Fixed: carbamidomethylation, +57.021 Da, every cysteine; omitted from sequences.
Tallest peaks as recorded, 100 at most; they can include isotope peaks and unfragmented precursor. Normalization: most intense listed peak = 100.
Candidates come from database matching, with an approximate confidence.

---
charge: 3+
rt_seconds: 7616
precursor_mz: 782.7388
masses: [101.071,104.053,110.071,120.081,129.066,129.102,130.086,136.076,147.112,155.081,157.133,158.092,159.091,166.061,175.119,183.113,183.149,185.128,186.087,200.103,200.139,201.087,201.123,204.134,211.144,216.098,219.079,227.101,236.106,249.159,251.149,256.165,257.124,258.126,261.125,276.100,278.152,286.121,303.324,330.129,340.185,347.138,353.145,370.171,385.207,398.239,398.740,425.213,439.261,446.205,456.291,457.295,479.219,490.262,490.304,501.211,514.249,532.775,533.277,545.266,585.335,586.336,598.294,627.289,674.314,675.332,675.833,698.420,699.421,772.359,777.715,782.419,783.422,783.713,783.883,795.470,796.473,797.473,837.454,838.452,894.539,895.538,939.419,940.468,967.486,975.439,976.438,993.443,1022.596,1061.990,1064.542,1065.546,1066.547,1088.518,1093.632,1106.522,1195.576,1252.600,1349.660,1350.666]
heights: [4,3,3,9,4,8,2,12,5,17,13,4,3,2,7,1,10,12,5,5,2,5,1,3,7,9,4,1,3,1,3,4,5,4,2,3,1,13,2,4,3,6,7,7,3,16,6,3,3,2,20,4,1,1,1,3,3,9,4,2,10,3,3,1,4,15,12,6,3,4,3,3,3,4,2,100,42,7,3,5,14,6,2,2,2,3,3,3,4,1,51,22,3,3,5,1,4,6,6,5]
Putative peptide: AIAEEYNTTLM(+15.99)AQVPIEPAIR
Confidence: very strong, 99%
Other contenders: none close
Calculated monoisotopic mass: 2345.1937 Da; Mass error: +0.4 ppm; Cleavages seen: 13 of 20; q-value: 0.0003; Observed mass: 2345.195 Da
Interpreted peaks:
m/z 101.07: imm. Q
m/z 104.05: imm. M
m/z 136.08: imm. Y
m/z 157.13: a2+
m/z 158.09: y1-NH3+
m/z 175.12: y1+
m/z 183.15: PI-CO internal
m/z 185.13: b2+
m/z 200.10: AQ internal
m/z 201.09: AE internal
m/z 211.14: PI internal
m/z 216.10: NT internal
m/z 219.08: M(+15.99)A internal
m/z 227.10: EP internal
m/z 256.17: b3+
m/z 261.13: LM(+15.99) internal
m/z 330.13: AEE internal
m/z 340.19: PIE internal
m/z 347.14: M(+15.99)AQ internal
m/z 385.21: b4+
m/z 398.24: y7++
m/z 398.74: y7++ iso1
m/z 439.26: y4-NH3+
m/z 446.21: M(+15.99)AQV internal
m/z 456.29: y4+
m/z 457.30: y4+ iso1
m/z 514.25: b5+
m/z 585.34: y5+
m/z 586.34: y5+ iso1
m/z 698.42: y6+
m/z 699.42: y6+ iso1
m/z 795.47: y7+
m/z 796.47: y7+ iso1
m/z 797.47: y7+ iso2
m/z 894.54: y8+
m/z 895.54: y8+ iso1
m/z 975.44: b9-H2O+
m/z 976.44: b9-H2O+ iso1
m/z 993.44: b9+
m/z 1022.60: y9+
m/z 1088.52: b10-H2O+
m/z 1093.63: y10+

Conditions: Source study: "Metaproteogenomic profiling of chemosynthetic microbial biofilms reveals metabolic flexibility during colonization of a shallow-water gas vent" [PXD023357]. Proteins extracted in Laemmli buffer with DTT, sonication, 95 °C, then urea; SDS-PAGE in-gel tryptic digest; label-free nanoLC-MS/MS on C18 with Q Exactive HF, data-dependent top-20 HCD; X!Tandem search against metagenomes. Sample conditions: organism: microbial mat metagenome (Epsilon- and Gammaproteobacteria); material: filamentous microbial biofilm; setting: shallow-water marine gas vent, about 3 m depth; extract: total protein, Laemmli buffer and urea, in-gel trypsin digest; method: label-free nanoLC-MS/MS, C18, Q Exactive HF, data-dependent acquisition. For digestion, trypsin was used.